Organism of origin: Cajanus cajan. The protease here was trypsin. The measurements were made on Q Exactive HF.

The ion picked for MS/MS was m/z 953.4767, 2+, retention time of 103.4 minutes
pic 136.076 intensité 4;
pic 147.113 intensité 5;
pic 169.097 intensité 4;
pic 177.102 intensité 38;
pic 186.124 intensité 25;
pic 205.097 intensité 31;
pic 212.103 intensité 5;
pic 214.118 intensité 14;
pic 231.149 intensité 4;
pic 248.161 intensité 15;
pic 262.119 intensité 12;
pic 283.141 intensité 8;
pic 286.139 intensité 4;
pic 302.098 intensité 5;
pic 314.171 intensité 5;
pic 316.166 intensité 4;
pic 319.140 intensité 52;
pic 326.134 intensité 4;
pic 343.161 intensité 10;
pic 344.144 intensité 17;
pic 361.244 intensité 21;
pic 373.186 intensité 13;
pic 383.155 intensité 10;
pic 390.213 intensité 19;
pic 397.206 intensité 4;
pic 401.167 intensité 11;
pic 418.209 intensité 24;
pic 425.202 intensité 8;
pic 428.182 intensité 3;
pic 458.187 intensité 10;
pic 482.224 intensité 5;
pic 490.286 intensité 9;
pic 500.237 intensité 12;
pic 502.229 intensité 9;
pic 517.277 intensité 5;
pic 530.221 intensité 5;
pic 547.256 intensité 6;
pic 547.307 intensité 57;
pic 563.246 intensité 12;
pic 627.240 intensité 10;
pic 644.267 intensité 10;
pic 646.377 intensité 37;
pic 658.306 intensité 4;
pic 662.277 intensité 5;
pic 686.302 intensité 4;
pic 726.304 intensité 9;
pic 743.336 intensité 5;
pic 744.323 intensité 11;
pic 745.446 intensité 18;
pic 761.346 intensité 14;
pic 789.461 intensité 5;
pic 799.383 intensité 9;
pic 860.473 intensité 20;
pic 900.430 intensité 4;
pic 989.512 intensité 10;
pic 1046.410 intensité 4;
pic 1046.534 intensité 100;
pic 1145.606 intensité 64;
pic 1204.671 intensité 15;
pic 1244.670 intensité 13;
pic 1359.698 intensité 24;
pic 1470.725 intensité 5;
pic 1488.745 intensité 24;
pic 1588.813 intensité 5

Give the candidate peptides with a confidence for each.
GFNVEDVVGEDVVGELTK (confidence 99%)

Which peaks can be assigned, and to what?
{"147.11": "y1", "248.16": "y2", "361.24": "y3", "490.29": "y4", "547.31": "y5", "646.38": "y6", "745.45": "y7", "860.47": "y8", "989.51": "y9", "1046.53": "y10", "1145.61": "y11", "1244.67": "y12", "1359.70": "y13", "1488.75": "y14", "205.10": "b2", "319.14": "b3", "418.21": "b4", "547.26": "b5", "662.28": "b6", "761.35": "b7", "1470.73": "y14-H2O", "530.22": "b5-NH3", "644.27": "b6-H2O", "743.34": "b7-H2O", "744.32": "b7-NH3", "177.10": "a2", "390.21": "a4", "186.12": "NV-CO internal", "214.12": "NV internal", "262.12": "FN internal", "286.14": "VGE internal", "302.10": "GED internal", "314.17": "DVV internal", "326.13": "VED-H2O internal", "343.16": "NVE internal", "344.14": "VED internal", "401.17": "VGED internal", "458.19": "NVED internal"}

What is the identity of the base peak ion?
Ion y10 is the peak at m/z 1046.534: the last 10 residues (GEDVVGELTK), charge 1+.

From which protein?
Phosphotransferase (KK1_015867, A0A151T2X4), residues 196 to 213.

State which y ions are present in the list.
y1, y2, y3, y4, y5, y6, y7, y8, y9, y10, y11, y12, y13 and y14.

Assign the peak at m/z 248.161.
The signal at m/z 248.161 corresponds to y2, namely the last 2 residues (TK), charge 1+.